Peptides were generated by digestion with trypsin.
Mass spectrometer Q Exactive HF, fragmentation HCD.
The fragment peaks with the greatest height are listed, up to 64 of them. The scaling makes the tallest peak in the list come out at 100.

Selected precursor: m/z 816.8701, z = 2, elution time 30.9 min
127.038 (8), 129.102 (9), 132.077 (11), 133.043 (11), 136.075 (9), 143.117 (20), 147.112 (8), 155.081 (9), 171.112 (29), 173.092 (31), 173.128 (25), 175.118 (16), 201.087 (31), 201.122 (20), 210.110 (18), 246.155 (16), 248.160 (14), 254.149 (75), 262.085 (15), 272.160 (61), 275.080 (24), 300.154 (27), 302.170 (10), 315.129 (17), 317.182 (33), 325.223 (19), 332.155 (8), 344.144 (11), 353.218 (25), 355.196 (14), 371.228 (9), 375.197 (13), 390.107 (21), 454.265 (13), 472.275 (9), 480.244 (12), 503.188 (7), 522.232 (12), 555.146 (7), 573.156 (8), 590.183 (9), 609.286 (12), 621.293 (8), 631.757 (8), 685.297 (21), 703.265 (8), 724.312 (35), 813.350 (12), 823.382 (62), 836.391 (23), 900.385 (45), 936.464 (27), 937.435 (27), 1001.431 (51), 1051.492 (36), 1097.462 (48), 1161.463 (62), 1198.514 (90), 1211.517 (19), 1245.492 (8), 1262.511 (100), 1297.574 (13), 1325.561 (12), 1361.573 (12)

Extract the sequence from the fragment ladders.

At charge 2+, a precursor m/z of 816.8701 gives a neutral mass of 1631.726 Da.

y ions read from the C-terminal end; the starting point is water plus a proton (19.018):
y1 175.118: +156.100 = R
y2 246.155: +71.037 = A
y3 375.197: +129.042 = E
y4 522.232: +147.035 = M(+15.99)
y5 685.297: +163.065 = Y
y6 813.350: +128.053 = Q
y7 900.385: +87.035 = S
y8 1001.431: +101.046 = T
y9 1161.463: +160.032 = C(+57.02)
y10 1262.511: +101.048 = T
y11 1361.573: +99.062 = V
MH+ exceeds the last y ion by 271.16, corresponding to a gap, left open

b-ion series, N-terminus onward, starting at 1.007 (a proton):
b2 171.112: +170.105 = possibly A + V, or G + L/I (order not shown)
b3 272.160: +101.048 = T
b4 371.228: +99.068 = V
b5 472.275: +101.047 = T

From these steps alone: [170.105]TVTC(cam)TSQYM(ox)EAR.

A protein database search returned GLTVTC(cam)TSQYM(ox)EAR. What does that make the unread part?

GL weighs 170.106, for the gap of 170.105.
Total: 1631.728 Da calculated, 1631.726 Da from the precursor.

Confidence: very high
Labelled peaks:
175.118 y1
246.155 y2
375.197 y3
522.232 y4
685.297 y5
813.350 y6
900.385 y7
1001.431 y8
1161.463 y9
1262.511 y10
631.757 y10(2+)
1361.573 y11
171.112 b2
272.160 b3
371.228 b4
472.275 b5
621.293 y5-CH4SO
836.391 y7-CH4SO
937.435 y8-CH4SO
1097.462 y9-CH4SO
1198.514 y10-CH4SO
1245.492 y10-NH3
1297.574 y11-CH4SO
254.149 b3-H2O
353.218 b4-H2O
454.265 b5-H2O
143.117 a2
173.092 EA-CO internal
173.128 TV-CO internal
201.087 EA internal
201.122 TV internal
262.085 TC(cam) internal
302.170 TVT internal
133.043 imm(C(cam))
136.075 imm(Y)